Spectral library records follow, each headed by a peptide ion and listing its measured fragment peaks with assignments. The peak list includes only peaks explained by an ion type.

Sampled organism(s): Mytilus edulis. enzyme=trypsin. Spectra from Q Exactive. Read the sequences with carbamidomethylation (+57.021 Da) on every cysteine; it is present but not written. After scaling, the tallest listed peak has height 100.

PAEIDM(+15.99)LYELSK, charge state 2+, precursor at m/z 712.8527
102.055|20 <immonium E>
129.102|100 <y1-H2O>
130.086|31 <y1-NH3>
136.075|93 <immonium Y>
141.102|94 <a2>
147.112|56 <y1>
169.097|90 <b2>
173.090|7 <internal AE-CO>
173.128|9 <internal LS-CO>
201.087|9 <internal AE>
201.122|21 <internal LS>
215.139|42 <internal EI-CO>
234.145|44 <y2>
243.134|8 <internal EI>
261.124|8 <internal M(+15.99)L>
263.069|20 <internal DM(+15.99)>
293.111|8 <internal YE>
298.139|94 <b3>
347.227|25 <y3>
376.152|21 <internal IDM(+15.99)>
476.269|17 <y4>
526.247|16 <b5>
639.340|30 <y5>
786.369|16 <b7>
835.447|17 <y7-CH4SO>
899.444|9 <y7>
950.478|39 <y8-CH4SO>
1014.477|31 <y8>
1127.556|19 <y9>
1192.598|21 <y10-CH4SO>
1256.597|21 <y10>
1263.639|18 <y11-CH4SO>
1327.636|17 <y11>
How sure: very strong